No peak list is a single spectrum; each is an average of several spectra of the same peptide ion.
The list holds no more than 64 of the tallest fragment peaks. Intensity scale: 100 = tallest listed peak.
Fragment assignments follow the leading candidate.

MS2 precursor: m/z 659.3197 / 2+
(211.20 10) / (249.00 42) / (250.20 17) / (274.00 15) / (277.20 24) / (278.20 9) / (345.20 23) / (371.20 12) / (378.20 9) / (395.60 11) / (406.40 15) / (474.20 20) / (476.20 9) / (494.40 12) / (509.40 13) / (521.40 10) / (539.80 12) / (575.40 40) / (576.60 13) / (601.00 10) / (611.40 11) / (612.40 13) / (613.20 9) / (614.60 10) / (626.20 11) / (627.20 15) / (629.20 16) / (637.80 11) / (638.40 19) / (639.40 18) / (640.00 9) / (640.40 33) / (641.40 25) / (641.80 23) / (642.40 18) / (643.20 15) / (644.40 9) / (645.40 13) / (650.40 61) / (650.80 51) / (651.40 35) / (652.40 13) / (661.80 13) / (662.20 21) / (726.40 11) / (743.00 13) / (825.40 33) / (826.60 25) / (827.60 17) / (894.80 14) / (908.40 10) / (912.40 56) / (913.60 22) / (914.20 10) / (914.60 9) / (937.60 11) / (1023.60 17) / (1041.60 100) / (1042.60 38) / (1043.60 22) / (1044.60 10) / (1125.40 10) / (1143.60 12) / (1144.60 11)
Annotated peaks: y9 (1041.60); parent-18^2 (650.40); y8 (912.40); a2 (249.00); y5 (575.40); y9+i (1042.60); y7 (825.40); b2 (277.20); y3 (345.20); y8+i (913.60); y6 (662.20); y4 (474.20); y2 (274.00); y5+i (576.60); b10 (1143.60); b10+i (1144.60); b10-18 (1125.40); y9^2 (521.40); a3 (378.20)
Possible sequences:
1. YLESYSTEAVR, confident
Elemental formula: C58H88N14O21; Theoretical neutral mass: 1316.6248 Da; Bond coverage: 9 of 10; From protein: Pre-mRNA-processing factor 39 (prpf39, Q1JPZ7); Location: 471-481; Protein's organism: Danio rerio; Order not shown by the fragments: Y1-L2

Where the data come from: Sample species: Danio rerio. Fragmentation by CID. Fragment m/z values are accurate only to about 0.5.